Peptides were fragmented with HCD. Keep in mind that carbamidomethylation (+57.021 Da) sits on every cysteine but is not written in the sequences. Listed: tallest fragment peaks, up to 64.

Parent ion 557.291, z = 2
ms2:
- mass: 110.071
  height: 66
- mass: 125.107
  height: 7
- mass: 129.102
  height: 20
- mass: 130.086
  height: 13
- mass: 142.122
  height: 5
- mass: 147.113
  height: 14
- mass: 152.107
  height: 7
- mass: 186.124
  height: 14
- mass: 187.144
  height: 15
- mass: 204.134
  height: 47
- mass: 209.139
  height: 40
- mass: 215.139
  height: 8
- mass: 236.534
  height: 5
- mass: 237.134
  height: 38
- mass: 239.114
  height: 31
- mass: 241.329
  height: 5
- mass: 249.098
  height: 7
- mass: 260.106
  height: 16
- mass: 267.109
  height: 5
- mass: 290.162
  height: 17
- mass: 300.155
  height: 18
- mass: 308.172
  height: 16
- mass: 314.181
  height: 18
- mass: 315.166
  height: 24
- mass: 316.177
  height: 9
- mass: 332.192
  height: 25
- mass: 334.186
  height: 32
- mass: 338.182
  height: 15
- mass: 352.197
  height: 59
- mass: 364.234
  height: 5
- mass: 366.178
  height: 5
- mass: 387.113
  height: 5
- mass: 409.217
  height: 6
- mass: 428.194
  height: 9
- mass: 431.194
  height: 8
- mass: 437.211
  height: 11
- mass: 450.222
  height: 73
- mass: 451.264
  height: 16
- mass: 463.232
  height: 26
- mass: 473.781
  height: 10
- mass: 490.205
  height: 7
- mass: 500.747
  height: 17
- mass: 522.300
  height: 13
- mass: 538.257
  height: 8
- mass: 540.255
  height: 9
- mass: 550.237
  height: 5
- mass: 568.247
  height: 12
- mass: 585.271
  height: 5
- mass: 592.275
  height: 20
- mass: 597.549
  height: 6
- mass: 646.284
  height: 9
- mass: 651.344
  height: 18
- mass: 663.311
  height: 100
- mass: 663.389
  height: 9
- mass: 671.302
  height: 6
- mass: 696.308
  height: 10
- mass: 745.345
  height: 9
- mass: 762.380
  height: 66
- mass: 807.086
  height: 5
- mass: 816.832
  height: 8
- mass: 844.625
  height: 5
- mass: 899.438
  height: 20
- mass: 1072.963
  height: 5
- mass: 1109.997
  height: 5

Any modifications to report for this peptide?
None.

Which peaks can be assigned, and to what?
147.113 is y1+, 204.134 is y2+, 332.192 is y3+, 463.232 is y4+, 592.275 is y5+, 663.311 is y6+, 762.380 is y7+, 899.438 is y8+, 450.222 is y8++, 500.747 is y9++, 215.139 is b2+, 352.197 is b3+, 451.264 is b4+, 522.300 is b5+, 651.344 is b6+, 129.102 is y1-H2O+, 130.086 is y1-NH3+, 186.124 is y2-H2O+, 314.181 is y3-H2O+, 315.166 is y3-NH3+, 646.284 is y6-NH3+, 334.186 is b3-H2O+, 187.144 is a2+, 209.139 is int. HV-CO, 237.134 is int. HV, 239.114 is int. TH, 260.106 is int. MQ, 300.155 is int. VAE, 308.172 is int. HVA, 338.182 is int. THV, 409.217 is int. THVA, 431.194 is int. VAEM, 437.211 is int. HVAE, 110.071 is imm H

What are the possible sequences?
1. LTHVAEMQGK [99%]

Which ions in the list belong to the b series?
b2, b3, b4, b5 and b6.